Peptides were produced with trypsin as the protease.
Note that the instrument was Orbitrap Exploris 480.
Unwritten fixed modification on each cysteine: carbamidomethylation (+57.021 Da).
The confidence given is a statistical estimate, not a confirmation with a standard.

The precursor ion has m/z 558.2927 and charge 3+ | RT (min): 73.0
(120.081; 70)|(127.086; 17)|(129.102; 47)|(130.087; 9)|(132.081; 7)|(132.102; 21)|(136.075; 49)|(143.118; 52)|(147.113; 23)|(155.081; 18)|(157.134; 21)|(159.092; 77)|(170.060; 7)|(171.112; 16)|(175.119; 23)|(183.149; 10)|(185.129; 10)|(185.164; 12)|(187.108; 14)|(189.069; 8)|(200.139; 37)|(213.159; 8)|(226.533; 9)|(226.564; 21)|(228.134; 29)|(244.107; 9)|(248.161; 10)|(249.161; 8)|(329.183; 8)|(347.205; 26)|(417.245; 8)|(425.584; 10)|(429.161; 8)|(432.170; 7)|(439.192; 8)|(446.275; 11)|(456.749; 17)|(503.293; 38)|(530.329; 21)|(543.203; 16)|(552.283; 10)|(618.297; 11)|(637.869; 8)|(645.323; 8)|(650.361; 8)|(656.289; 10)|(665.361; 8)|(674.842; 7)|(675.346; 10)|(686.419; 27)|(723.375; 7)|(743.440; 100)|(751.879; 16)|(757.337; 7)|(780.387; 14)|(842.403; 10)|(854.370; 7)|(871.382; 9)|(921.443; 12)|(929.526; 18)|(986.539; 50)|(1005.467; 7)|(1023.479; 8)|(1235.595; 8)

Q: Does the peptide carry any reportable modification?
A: Nope.

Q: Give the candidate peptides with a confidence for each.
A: GLGPLGEKFESFYTK
Reliability: 99%

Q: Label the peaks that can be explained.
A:
120.081,F immonium
143.118,a2
136.075,Y immonium
129.102,y1-H2O
200.139,a3
228.134,b3
147.113,y1
171.112,b2
751.879,y13++
921.443,y7
618.297,y10++
552.283,prec-H2O+++
248.161,y2
675.346,y11++ 13C
130.087,y1-NH3
1235.595,y10
645.323,y5
674.842,y11++
757.337,y6-NH3
723.375,y12++